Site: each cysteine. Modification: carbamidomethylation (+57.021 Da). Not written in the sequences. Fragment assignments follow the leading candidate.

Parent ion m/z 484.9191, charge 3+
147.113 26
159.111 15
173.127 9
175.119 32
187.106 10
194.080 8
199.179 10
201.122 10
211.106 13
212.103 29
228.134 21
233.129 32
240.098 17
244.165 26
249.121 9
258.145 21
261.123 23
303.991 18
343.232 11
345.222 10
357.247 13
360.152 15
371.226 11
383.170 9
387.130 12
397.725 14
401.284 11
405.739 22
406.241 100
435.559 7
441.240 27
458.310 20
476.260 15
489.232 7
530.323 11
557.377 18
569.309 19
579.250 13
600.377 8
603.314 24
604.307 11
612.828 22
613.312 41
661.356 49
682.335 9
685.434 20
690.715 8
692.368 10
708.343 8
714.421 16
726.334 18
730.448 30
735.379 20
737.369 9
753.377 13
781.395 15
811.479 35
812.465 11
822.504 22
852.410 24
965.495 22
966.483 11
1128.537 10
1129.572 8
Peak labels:
661.36,y11^2
175.12,y1
441.24,y11^3
612.83,y10^2
822.50,y7
458.31,y4
685.43,y6
557.38,y5
604.31,b10^2
345.22,y3
Likeliest peptide: MPCQ[+0.9840]LHQVIVAR, fairly high, 95%
PTMs: deamidation on Q4 | Monoisotopic mass: 1451.7377 Da | Precursor error: -1.6 ppm | Share of listed intensity explained: 20% | Bond coverage: 9 of 11 | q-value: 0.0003 | Protein's organism: Bos taurus | Precursor neutral mass: 1451.735 Da

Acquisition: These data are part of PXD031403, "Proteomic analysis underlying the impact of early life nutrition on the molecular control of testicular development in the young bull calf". The sample was taken from Bos taurus. Experimental condition: material: testes parenchyma. Protease for the digest: trypsin. Instrument: Q Exactive (fragmentation by HCD).